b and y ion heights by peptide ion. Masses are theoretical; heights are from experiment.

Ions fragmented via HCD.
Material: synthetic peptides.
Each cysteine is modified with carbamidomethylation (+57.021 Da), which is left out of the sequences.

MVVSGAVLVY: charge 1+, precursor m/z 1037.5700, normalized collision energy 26
> mz:231.116 intensity:3 ion:b2
> mz:281.150 intensity:2 ion:y2
> mz:330.185 intensity:4 ion:b3
> mz:394.234 intensity:1 ion:y3
> mz:417.217 intensity:3 ion:b4
> mz:474.238 intensity:2 ion:b5
> mz:493.302 intensity:2 ion:y4
> mz:545.275 intensity:61 ion:b6
> mz:644.344 intensity:66 ion:b7
> mz:708.393 intensity:2 ion:y7
> mz:757.428 intensity:100 ion:b8
> mz:856.496 intensity:38 ion:b9

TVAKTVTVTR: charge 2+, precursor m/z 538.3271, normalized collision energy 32
> mz:175.119 intensity:18 ion:y1
> mz:201.123 intensity:31 ion:b2
> mz:272.160 intensity:6 ion:b3
> mz:276.167 intensity:2 ion:y2
> mz:375.235 intensity:3 ion:y3
> mz:402.751 intensity:10 ion:y7 2+
> mz:438.269 intensity:27 ion:y8 2+
> mz:476.283 intensity:20 ion:y4
> mz:487.803 intensity:6 ion:y9 2+
> mz:501.303 intensity:5 ion:b5
> mz:575.351 intensity:31 ion:y5
> mz:676.399 intensity:100 ion:y6
> mz:804.494 intensity:32 ion:y7
> mz:875.531 intensity:77 ion:y8

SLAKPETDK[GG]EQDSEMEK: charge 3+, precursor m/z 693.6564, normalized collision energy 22
> mz:147.113 intensity:15 ion:y1
> mz:201.123 intensity:31 ion:b2
> mz:272.160 intensity:6 ion:b3
> mz:276.155 intensity:8 ion:y2
> mz:400.255 intensity:11 ion:b4
> mz:542.785 intensity:12 ion:b9 2+
> mz:607.307 intensity:32 ion:b10 2+
> mz:619.272 intensity:35 ion:y9 2+
> mz:623.271 intensity:23 ion:y5
> mz:626.351 intensity:7 ion:b6
> mz:671.336 intensity:19 ion:b11 2+
> mz:727.309 intensity:7 ion:y11 2+
> mz:728.849 intensity:27 ion:b12 2+
> mz:738.297 intensity:34 ion:y6
> mz:836.887 intensity:13 ion:b14 2+
> mz:840.357 intensity:67 ion:y13 2+
> mz:842.425 intensity:19 ion:b8
> mz:866.356 intensity:38 ion:y7
> mz:902.407 intensity:14 ion:b15 2+
> mz:904.404 intensity:24 ion:y14 2+
> mz:939.923 intensity:100 ion:y15 2+
> mz:966.928 intensity:20 ion:b16 2+
> mz:995.399 intensity:29 ion:y8
> mz:1084.563 intensity:6 ion:b9

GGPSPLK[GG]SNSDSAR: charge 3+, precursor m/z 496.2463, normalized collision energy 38
> mz:115.050 intensity:17 ion:b2
> mz:175.119 intensity:33 ion:y1
> mz:212.103 intensity:11 ion:b3
> mz:246.156 intensity:5 ion:y2
> mz:268.127 intensity:2 ion:y5 2+
> mz:299.135 intensity:12 ion:b4
> mz:333.188 intensity:76 ion:y3
> mz:448.215 intensity:39 ion:y4
> mz:489.734 intensity:10 ion:y8 2+
> mz:509.272 intensity:6 ion:b6
> mz:535.247 intensity:73 ion:y5
> mz:546.276 intensity:6 ion:y9 2+
> mz:594.802 intensity:27 ion:y10 2+
> mz:649.290 intensity:44 ion:y6
> mz:736.322 intensity:100 ion:y7
> mz:751.410 intensity:3 ion:b7
> mz:978.460 intensity:38 ion:y8
> mz:1091.544 intensity:15 ion:y9
> mz:1188.597 intensity:3 ion:y10

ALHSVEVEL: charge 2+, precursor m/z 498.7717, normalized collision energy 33
> mz:132.102 intensity:65 ion:y1
> mz:185.128 intensity:2 ion:b2
> mz:261.145 intensity:5 ion:y2
> mz:319.169 intensity:4 ion:b6 2+
> mz:322.187 intensity:28 ion:b3
> mz:409.219 intensity:25 ion:b4
> mz:433.224 intensity:2 ion:b8 2+
> mz:508.288 intensity:15 ion:b5
> mz:637.330 intensity:100 ion:b6
> mz:736.399 intensity:40 ion:b7
> mz:865.441 intensity:16 ion:b8

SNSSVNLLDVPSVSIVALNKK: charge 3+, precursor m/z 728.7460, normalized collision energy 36
> mz:147.113 intensity:9 ion:y1
> mz:202.082 intensity:62 ion:b2
> mz:275.208 intensity:10 ion:y2
> mz:289.114 intensity:16 ion:b3
> mz:376.146 intensity:4 ion:b4
> mz:389.251 intensity:18 ion:y3
> mz:475.215 intensity:3 ion:b5
> mz:486.316 intensity:2 ion:y9 2+
> mz:502.335 intensity:18 ion:y4
> mz:573.372 intensity:44 ion:y5
> mz:578.358 intensity:45 ion:y11 2+
> mz:589.258 intensity:3 ion:b6
> mz:627.893 intensity:8 ion:y12 2+
> mz:672.440 intensity:40 ion:y6
> mz:702.342 intensity:7 ion:b7
> mz:741.948 intensity:4 ion:y14 2+
> mz:785.524 intensity:13 ion:y7
> mz:855.512 intensity:5 ion:y16 2+
> mz:872.556 intensity:42 ion:y8
> mz:930.453 intensity:4 ion:b9
> mz:971.625 intensity:14 ion:y9
> mz:1058.657 intensity:21 ion:y10
> mz:1155.710 intensity:100 ion:y11
> mz:1254.778 intensity:8 ion:y12
> mz:1369.805 intensity:16 ion:y13
> mz:1482.889 intensity:6 ion:y14

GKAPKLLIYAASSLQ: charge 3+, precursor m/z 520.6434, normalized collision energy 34
> mz:147.076 intensity:100 ion:y1
> mz:186.124 intensity:16 ion:b2
> mz:257.161 intensity:7 ion:b3
> mz:260.160 intensity:9 ion:y2
> mz:354.742 intensity:2 ion:b7 2+
> mz:411.284 intensity:2 ion:b8 2+
> mz:482.309 intensity:3 ion:b5
> mz:492.816 intensity:7 ion:b9 2+
> mz:528.334 intensity:17 ion:b10 2+
> mz:563.853 intensity:7 ion:b11 2+
> mz:595.393 intensity:3 ion:b6
> mz:607.369 intensity:1 ion:b12 2+
> mz:708.477 intensity:6 ion:b7
> mz:821.561 intensity:12 ion:b8
> mz:984.624 intensity:8 ion:b9
> mz:1055.661 intensity:7 ion:b10
> mz:1126.698 intensity:3 ion:b11
> mz:1300.762 intensity:2 ion:b13

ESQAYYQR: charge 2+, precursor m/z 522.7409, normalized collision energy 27
> mz:175.119 intensity:14 ion:y1
> mz:217.082 intensity:6 ion:b2
> mz:303.178 intensity:30 ion:y2
> mz:315.156 intensity:4 ion:y4 2+
> mz:345.140 intensity:7 ion:b3
> mz:414.704 intensity:7 ion:y6 2+
> mz:416.178 intensity:7 ion:b4
> mz:458.220 intensity:4 ion:y7 2+
> mz:466.241 intensity:100 ion:y3
> mz:579.241 intensity:1 ion:b5
> mz:629.304 intensity:96 ion:y4
> mz:700.341 intensity:87 ion:y5
> mz:828.400 intensity:17 ion:y6
> mz:915.432 intensity:3 ion:y7

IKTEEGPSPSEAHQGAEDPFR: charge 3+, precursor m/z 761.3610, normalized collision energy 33
> mz:175.119 intensity:13 ion:y1
> mz:242.186 intensity:14 ion:b2
> mz:343.234 intensity:4 ion:b3
> mz:419.240 intensity:100 ion:y3
> mz:528.747 intensity:6 ion:y9 2+
> mz:534.267 intensity:6 ion:y4
> mz:564.265 intensity:1 ion:y10 2+
> mz:601.319 intensity:1 ion:b5
> mz:658.341 intensity:2 ion:b6
> mz:663.310 intensity:3 ion:y5
> mz:672.302 intensity:1 ion:y12 2+
> mz:720.829 intensity:19 ion:y13 2+
> mz:734.347 intensity:3 ion:y6
> mz:746.357 intensity:1 ion:b14 2+
> mz:764.345 intensity:3 ion:y14 2+
> mz:791.368 intensity:26 ion:y7
> mz:812.871 intensity:7 ion:y15 2+
> mz:841.382 intensity:14 ion:y16 2+
> mz:905.903 intensity:3 ion:y17 2+
> mz:919.427 intensity:17 ion:y8
> mz:932.421 intensity:3 ion:b18 2+
> mz:970.424 intensity:3 ion:y18 2+
> mz:1020.948 intensity:9 ion:y19 2+
> mz:1056.486 intensity:13 ion:y9
> mz:1127.523 intensity:8 ion:y10
> mz:1155.553 intensity:1 ion:b11
> mz:1226.590 intensity:3 ion:b12
> mz:1256.565 intensity:2 ion:y11
> mz:1343.597 intensity:4 ion:y12
> mz:1363.649 intensity:1 ion:b13
> mz:1440.650 intensity:10 ion:y13
> mz:1527.682 intensity:2 ion:y14